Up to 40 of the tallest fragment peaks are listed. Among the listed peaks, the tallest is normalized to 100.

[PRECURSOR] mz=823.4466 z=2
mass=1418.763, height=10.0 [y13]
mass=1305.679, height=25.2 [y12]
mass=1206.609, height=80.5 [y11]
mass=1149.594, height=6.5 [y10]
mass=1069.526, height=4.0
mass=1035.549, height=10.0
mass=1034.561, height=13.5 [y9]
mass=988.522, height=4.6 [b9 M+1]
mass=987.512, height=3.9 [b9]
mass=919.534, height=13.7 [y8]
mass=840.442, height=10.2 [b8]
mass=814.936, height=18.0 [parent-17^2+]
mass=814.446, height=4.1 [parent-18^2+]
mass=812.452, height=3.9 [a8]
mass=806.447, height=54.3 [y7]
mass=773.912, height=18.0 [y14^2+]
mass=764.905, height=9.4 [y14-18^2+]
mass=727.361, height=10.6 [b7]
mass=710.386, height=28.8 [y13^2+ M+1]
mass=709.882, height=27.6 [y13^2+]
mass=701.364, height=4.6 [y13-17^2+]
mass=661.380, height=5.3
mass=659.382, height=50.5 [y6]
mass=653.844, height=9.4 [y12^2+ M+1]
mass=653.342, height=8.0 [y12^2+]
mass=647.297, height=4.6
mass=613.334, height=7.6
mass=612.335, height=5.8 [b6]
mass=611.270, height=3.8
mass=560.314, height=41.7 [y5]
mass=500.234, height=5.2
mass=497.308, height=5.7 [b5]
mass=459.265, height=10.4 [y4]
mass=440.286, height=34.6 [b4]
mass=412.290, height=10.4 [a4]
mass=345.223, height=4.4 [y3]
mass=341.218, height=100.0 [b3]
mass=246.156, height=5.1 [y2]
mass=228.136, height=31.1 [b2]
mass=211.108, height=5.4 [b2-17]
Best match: VQLVGDDLFVTNVAR
Probability: 0.99
Next best: n/a
Mods: none | Molecular formula: C73H120N20O23 | Theoretical neutral mass: 1644.8835 Da | Precursor error: -3.0 ppm | Matched intensity: 94% | Bond coverage: 13 of 14 | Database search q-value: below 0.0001 | Protein match: Enolase (eno, A0A1G5J9T9) | Residues: 311-325 | Observed mass: 1644.879 Da

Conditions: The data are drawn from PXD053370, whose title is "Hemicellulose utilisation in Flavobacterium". Sampled organism(s): Flavobacterium sp. F52. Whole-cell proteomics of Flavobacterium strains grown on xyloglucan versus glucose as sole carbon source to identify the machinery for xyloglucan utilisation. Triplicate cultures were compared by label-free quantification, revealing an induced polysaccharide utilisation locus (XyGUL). Sample conditions: strain: DSM2064 (UW101); material: whole cells; medium: minimal A medium with xyloglucan. For digestion, trypsin was used. Spectra from Orbitrap Fusion.